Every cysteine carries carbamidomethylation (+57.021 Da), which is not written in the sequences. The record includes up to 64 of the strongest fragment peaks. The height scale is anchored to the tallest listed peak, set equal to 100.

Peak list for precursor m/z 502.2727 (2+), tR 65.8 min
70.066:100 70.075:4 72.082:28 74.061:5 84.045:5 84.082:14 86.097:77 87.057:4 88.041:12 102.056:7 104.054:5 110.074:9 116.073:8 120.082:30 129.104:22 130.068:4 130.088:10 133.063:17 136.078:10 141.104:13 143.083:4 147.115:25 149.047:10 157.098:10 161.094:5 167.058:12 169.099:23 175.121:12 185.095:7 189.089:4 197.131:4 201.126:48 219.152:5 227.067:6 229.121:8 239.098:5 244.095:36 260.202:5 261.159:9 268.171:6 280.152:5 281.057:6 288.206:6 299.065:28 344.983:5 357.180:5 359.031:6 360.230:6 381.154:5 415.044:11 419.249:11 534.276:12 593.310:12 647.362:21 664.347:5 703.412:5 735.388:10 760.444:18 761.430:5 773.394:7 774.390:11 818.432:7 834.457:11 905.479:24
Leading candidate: DQIIDMLR (confidence 99%)
Mods: none
Elemental formula: C42H74N12O14S
Theoretical neutral mass: 1002.5168 Da
Error: +14.0 ppm
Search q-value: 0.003
Species: Homo sapiens
Neutral mass: 1002.531 Da
Residues whose order the peaks leave open: D1-Q2
Annotation: 84.045 -> Q-NH3 immonium, 86.097 -> L/I immonium, 88.041 -> a(1), 104.054 -> M immonium, 175.121 -> y(1), 227.067 -> b(2)-NH3, 244.095 -> b(2), 288.206 -> y(2), 357.180 -> b(3), 419.249 -> y(3), 534.276 -> y(4), 647.362 -> y(5), 760.444 -> y(6)

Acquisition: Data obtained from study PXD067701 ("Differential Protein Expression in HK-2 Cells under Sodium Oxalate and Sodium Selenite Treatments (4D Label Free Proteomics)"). The sample material stems from Homo sapiens. Experimental condition: strain: HK-2; material: cells; treatment: sodium oxalate. The enzyme used for digestion was trypsin. Spectra were recorded on Q Exactive using HCD fragmentation.